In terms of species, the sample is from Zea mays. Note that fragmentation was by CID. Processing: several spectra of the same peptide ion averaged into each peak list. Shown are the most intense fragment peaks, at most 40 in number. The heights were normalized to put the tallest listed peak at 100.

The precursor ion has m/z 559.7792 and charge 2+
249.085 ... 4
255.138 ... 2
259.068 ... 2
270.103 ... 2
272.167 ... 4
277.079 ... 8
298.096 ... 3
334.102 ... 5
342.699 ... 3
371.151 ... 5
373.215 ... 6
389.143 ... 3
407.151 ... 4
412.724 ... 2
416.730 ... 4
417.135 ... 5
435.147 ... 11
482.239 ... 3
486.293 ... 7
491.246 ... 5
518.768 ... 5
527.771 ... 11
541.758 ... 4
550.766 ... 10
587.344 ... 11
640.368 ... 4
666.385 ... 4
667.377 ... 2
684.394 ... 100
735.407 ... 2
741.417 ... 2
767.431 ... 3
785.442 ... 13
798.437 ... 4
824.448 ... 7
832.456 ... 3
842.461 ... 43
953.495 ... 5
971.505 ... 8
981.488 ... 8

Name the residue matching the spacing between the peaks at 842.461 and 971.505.
Delta = 129.044; match: glutamate (E) (residue mass 129.043).

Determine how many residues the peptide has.
10 residues long.

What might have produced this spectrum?
M[Oxidation]EGTPTLTPR [99%]

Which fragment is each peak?
mz,ion
684.39,y6
842.46,y8
785.44,y7
435.15,b4
587.34,y5
527.77,p-CH4SO^2+
550.77,p-H2O^2+
277.08,b2
971.51,y9
824.45,y8-H2O
486.29,y4
373.22,y3
953.50,y9-H2O
417.14,b4-H2O
371.15,b4-CH4SO
334.10,b3
407.15,a4
249.09,a2
666.39,y6-H2O
272.17,y2
767.43,y7-H2O
342.70,y6^2+
667.38,y6-NH3
270.10,b3-CH4SO
259.07,b2-H2O
412.72,y8-H2O^2+
255.14,y2-NH3

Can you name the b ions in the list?
b2, b3 and b4.

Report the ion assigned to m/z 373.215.
m/z 373.215, ion y3, the last 3 residues (TPR), charge 1+.

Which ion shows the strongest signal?
m/z 684.394 is labelled y6, which refers to the last 6 residues (PTLTPR), charge 1+.

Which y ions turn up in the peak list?
y2, y3, y4, y5, y6, y7, y8 and y9.